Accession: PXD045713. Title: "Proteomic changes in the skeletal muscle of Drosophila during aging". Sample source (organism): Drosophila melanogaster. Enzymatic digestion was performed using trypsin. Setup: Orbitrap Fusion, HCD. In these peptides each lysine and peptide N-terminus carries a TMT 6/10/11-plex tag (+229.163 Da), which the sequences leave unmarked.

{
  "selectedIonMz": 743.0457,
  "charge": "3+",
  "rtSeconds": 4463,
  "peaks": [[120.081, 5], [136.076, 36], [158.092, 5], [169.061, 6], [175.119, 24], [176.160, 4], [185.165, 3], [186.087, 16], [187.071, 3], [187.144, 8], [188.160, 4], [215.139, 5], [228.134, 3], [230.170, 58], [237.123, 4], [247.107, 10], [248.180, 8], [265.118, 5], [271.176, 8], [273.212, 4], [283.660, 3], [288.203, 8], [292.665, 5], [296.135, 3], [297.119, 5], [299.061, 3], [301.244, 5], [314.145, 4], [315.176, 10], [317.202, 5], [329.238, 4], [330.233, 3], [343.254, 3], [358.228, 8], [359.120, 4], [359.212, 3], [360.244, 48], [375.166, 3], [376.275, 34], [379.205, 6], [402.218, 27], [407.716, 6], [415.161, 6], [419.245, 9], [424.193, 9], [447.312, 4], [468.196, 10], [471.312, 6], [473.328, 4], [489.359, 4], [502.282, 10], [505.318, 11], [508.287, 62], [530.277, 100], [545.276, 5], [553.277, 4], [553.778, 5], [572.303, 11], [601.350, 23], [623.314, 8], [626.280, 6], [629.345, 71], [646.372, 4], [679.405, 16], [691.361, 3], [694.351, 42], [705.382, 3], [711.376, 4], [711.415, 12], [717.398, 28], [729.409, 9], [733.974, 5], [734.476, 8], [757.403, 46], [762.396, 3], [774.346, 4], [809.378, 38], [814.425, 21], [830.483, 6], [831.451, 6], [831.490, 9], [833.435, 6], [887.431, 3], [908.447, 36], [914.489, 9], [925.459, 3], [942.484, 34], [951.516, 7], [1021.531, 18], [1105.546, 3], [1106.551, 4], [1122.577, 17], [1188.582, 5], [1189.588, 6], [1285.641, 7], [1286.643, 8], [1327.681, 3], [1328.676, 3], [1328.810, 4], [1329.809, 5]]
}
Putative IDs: {"GDQVQGQYTLVDADGYLR": "99%"}
Modifications: only the fixed ones
Molecular formula: C94[13C]4H152N25[15N]O33
Error: +1.5 ppm
Matched intensity: 66%
Cleavages seen: 15 of 17
Order not shown by the fragments: G1-D2, G15-Y16
Marked peaks:
b3	530.277
b4	629.345
y4	508.287
cleaved tag	230.170
b5	757.403
y6	694.351
y7	809.378
y8	908.447
immonium Y	136.076
b7	942.484
b2	402.218
y1	175.119
a4	601.350
b6	814.425
y9	1021.531
y10	1122.577
int QG	186.087
int YT-18	247.107
a3	502.282
a5	729.409
a7	914.489
y2	288.203
y5	623.314
int TL-28	187.144
y2-17	271.176
y11+i	1286.643
y11	1285.641
b9-18+i	1189.588
b9-18	1188.582
int TL	215.139
y10-17^2+i	553.778
y1-17	158.092
int YT	265.118
y10-17^2	553.277
b8+i	1106.551
int QGQ	314.145
int YT-28	237.123
int DADG	359.120
b7-17	925.459
int QV	228.134
b8	1105.546
int DA	187.071